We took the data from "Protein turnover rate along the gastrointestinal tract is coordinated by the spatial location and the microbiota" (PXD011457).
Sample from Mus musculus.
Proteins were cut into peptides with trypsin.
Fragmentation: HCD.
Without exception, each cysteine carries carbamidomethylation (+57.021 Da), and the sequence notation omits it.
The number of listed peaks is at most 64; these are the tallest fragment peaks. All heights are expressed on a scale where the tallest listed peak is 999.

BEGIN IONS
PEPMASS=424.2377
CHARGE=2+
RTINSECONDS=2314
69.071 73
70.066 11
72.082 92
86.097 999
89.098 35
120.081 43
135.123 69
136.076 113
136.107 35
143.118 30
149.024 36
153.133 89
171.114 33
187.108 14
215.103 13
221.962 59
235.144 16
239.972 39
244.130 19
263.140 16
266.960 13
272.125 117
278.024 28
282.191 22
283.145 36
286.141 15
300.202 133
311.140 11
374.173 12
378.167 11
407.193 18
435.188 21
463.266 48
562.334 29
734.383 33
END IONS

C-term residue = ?
The residue is lysine (K).

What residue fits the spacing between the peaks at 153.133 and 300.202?
The spacing comes out at 147.069. That corresponds to phenylalanine (F), residue mass 147.068.

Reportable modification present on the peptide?
Yes, namely a heavy SILAC label on K7.

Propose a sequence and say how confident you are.
  IGVDYFK(+6.02) (confidence 95%)

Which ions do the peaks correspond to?
72.082: imm V
86.097: imm L/I
120.081: imm F
135.123: y1-H2O
136.076: imm Y
136.107: y1-NH3
143.118: a2
153.133: y1
171.114: b2
187.108: int(VD-CO)
215.103: int(VD)
272.125: int(GVD)
282.191: y2-H2O
283.145: int(YF-CO)
300.202: y2
311.140: int(YF)
378.167: int(VDY)
435.188: int(GVDY)
463.266: y3
734.383: y6

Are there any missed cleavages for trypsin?
There are none.

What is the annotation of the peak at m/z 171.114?
Ion: b2. m/z: 171.114. Corresponds to the first 2 residues (IG), charge 1+.